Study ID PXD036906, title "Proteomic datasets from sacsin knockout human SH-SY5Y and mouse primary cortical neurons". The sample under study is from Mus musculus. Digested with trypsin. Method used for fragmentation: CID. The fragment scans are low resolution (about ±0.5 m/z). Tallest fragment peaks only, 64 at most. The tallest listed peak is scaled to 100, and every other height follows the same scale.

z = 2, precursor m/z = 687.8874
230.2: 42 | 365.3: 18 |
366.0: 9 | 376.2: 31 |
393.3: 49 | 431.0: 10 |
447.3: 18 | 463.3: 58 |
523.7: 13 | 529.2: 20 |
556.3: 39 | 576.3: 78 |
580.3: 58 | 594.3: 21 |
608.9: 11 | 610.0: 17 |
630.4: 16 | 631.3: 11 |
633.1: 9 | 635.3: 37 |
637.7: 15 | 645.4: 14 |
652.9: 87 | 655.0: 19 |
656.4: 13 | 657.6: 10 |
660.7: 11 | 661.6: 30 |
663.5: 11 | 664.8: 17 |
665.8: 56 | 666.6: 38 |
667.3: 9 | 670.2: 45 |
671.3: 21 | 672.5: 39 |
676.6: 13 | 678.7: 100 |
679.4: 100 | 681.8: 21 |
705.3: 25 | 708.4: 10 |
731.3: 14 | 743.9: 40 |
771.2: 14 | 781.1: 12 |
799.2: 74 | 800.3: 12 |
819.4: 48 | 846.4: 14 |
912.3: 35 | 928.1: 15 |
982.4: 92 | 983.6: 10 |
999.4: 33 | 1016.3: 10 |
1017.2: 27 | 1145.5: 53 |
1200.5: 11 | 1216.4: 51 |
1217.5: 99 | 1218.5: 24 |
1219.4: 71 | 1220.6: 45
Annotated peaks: 365.3 a1; 376.2 y1; 393.3 b1; 463.3 y2; 556.3 b2; 576.3 y3; 670.2 b3; 671.3 b3 iso1; 678.7 p-H2O 2+; 705.3 y4; 799.2 b4; 800.3 b4 iso1; 819.4 y5; 912.3 b5; 982.4 y6; 983.6 y6 iso1; 999.4 b6
Match: (+229.16)-YYNELSK(+229.16) [99%]
PTMs: a TMT 6/10/11-plex tag on the N-terminus and a TMT 6/10/11-plex tag on K7
Molecular formula: C58[13C]8H101N11[15N]2O18
Monoisotopic mass: 1373.7597 Da
Share of listed intensity explained: 37%
Bond coverage: 6 of 6
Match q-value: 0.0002
Species: Mus musculus
Order taken from the database: none